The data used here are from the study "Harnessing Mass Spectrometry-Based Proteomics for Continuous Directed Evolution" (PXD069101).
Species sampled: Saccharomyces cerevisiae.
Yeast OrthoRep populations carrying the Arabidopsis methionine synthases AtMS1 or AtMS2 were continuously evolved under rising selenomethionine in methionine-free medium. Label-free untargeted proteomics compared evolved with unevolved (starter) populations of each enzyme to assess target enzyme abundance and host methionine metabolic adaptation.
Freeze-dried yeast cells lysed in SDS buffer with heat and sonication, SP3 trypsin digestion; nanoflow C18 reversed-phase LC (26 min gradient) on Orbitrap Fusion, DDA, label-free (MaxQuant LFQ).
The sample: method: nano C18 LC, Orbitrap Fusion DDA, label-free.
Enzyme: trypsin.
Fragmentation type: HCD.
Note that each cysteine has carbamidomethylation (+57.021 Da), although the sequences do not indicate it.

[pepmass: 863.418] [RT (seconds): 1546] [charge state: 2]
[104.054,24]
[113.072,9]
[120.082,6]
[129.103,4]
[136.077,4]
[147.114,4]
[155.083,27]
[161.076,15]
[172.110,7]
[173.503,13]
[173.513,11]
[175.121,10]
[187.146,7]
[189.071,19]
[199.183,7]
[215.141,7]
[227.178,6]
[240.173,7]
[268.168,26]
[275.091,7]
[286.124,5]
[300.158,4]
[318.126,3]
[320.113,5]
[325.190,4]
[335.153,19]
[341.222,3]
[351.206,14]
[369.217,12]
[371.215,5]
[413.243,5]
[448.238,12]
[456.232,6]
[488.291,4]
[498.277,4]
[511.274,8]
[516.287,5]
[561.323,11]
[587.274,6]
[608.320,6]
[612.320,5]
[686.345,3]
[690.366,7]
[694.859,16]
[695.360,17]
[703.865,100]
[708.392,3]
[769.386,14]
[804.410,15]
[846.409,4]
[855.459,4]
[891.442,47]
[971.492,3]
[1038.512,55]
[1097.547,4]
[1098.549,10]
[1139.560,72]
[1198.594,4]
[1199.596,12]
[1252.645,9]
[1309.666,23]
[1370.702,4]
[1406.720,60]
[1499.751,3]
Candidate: GMMPGLTFSNELICR (confidence 0.99)
Molecular formula: C73H120N20O22S3 | Explained intensity: 78% | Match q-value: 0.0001 | Protein: Ribonucleoside-diphosphate reductase small chain 1 (RNR2, P09938) | Location: 257-271 | Neutral mass: 1724.821 Da | Stretches of unproven order: G1-M2
Labelled peaks: y(1) = 175.121, y(2) = 335.153, y(3) = 448.238, y(4) = 561.323, y(5) = 690.366, y(6) = 804.410, y(7) = 891.442, y(8) = 1038.512, y(9) = 1139.560, y(10) = 1252.645, y(11) = 1309.666, y(12) = 1406.720, y(12)(2+) = 703.865, y(13)(2+) = 769.386, b(2) = 189.071, b(3) = 320.113, b(6) = 587.274, y(2)-NH3 = 318.126, y(12)-H2O(2+) = 694.859, a(2) = 161.076, internal PG = 155.083, internal LT-CO = 187.146, internal LI-CO = 199.183, internal LT = 215.141, internal LI = 227.178, internal PGL = 268.168, internal MPG = 286.124, internal PGLT = 369.217, internal PGLTF = 516.287, M immonium = 104.054, F immonium = 120.082, y(12)-H2O(2+) 13C = 695.360